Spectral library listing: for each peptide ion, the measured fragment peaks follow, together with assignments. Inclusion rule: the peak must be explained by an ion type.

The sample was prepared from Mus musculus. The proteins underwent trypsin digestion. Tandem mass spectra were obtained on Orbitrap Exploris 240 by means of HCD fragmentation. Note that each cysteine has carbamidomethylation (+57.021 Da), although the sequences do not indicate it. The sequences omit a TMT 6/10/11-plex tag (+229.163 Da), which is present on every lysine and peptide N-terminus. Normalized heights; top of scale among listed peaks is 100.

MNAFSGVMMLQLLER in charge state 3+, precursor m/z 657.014
120.080	100.00 = immonium F
230.169	83.94 = whole tag
837.411	75.59 = b6
902.512	49.80 = y7
175.119	45.29 = y1
546.290	36.28 = b3
771.471	33.01 = y6
936.478	24.45 = b7
1033.552	22.72 = y8
780.390	17.60 = b5
693.359	15.54 = b4
1067.519	14.66 = b8
475.252	12.74 = b2
417.245	12.37 = y3
530.328	12.33 = y4
908.486	11.76 = a7
518.293	7.65 = a3
112.087	7.53 = immonium R-NH3
809.416	6.19 = a6
819.397	6.04 = b6-H2O
641.358	5.85 = y5-NH3
How sure: 95%